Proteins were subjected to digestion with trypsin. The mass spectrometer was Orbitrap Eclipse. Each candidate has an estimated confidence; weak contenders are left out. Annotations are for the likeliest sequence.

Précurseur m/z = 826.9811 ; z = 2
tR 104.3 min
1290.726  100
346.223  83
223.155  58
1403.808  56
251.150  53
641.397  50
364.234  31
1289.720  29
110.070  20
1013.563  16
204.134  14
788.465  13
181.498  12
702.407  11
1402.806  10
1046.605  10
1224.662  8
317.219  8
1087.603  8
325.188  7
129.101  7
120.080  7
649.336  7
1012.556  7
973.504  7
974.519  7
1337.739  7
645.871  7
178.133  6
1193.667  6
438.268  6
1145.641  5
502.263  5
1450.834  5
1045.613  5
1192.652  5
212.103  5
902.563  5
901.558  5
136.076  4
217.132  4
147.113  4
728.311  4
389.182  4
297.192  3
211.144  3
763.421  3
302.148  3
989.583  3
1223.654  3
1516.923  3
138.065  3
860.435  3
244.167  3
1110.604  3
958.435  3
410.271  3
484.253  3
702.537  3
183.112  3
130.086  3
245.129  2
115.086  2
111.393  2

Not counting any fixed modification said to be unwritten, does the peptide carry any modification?
Negative.

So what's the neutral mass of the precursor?
1651.948 Da. Working: subtract the proton mass 1.00728 from the m/z, then multiply by 2.

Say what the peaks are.
147.113 [y1+ +K] | 204.134 [y2+ +G] | 317.219 [y3+ +L] | 641.397 [y7+] | 788.465 [y8+ +F] | 1289.720 [y13+] | 1402.806 [y14+ +L] | 251.150 [b2+ +HI] | 364.234 [b3+ +L] | 1012.556 [b9+] | 1223.654 [b12+ +PGG] | 129.101 [y1-H2O+] | 130.086 [y1-NH3+] | 346.223 [b3-H2O+] | 223.155 [a2+] | 211.144 [int LP] | 212.103 [int PGG] | 217.132 [int PF-CO] | 245.129 [int PF] | 302.148 [int PFG] | 325.188 [int PGGI] | 389.182 [int PFGS] | 438.268 [int PGGIL] | 502.263 [int PFGSL] | 649.336 [int PFGSLF] | 110.070 [Imm-H] | 120.080 [Imm-F]

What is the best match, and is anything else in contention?
HILPFGSLFPGGILGK - confident, 99%